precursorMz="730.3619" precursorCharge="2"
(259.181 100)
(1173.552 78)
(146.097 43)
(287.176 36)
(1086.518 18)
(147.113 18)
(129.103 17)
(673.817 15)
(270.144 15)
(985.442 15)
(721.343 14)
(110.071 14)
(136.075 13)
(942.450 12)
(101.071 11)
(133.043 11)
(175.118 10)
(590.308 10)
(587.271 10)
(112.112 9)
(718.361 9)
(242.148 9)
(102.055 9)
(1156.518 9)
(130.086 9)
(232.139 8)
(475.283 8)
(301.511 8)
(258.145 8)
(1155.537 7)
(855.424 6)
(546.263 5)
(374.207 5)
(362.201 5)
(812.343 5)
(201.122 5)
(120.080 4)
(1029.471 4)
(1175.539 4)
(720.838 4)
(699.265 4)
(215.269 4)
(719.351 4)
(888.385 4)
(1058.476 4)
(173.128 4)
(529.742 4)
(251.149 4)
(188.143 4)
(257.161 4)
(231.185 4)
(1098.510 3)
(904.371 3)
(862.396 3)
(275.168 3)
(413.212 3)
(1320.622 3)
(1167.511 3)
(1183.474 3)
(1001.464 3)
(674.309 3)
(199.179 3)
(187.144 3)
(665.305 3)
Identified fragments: 147.113 [y1 +K] | 275.168 [y2 +Q] | 362.201 [y3 +S] | 475.283 [y4 +L] | 590.308 [y5 +D] | 718.361 [y6 +Q] | 855.424 [y7 +H] | 942.450 [y8 +S] | 1029.471 [y9 +S] | 1086.518 [y10 +G] | 1173.552 [y11 +S] | 587.271 [y11++] | 1320.622 [y12 +F] | 287.176 [b2 +(+26.02)-IF] | 374.207 [b3 +S] | 985.442 [b9] | 1098.510 [b10 +L] | 129.103 [y1-H2O] | 130.086 [y1-NH3] | 257.161 [y2-H2O] | 258.145 [y2-NH3] | 1155.537 [y11-H2O] | 1156.518 [y11-NH3] | 413.212 [b4-H2O] | 1167.511 [b11-H2O] | 112.112 [a1] | 259.181 [a2] | 721.343 [p-H2O++] | 173.128 [internal-LS-CO] | 201.122 [internal-LS] | 101.071 [Imm-Q] | 110.071 [Imm-H] | 120.080 [Imm-F]
Rank 1: (+26.02)-IFSGSSHQDLSQK (0.25) / (+26.02)-LFSGSSHQDLSQK (0.10) / other (0.65)

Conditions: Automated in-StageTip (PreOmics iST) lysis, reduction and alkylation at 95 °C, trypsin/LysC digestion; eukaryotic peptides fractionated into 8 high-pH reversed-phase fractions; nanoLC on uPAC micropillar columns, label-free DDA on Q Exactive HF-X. The sample: organism: Gallus gallus; fraction: high-pH fraction 7. The peptides come from proteins digested with trypsin. Precursors were fragmented using HCD.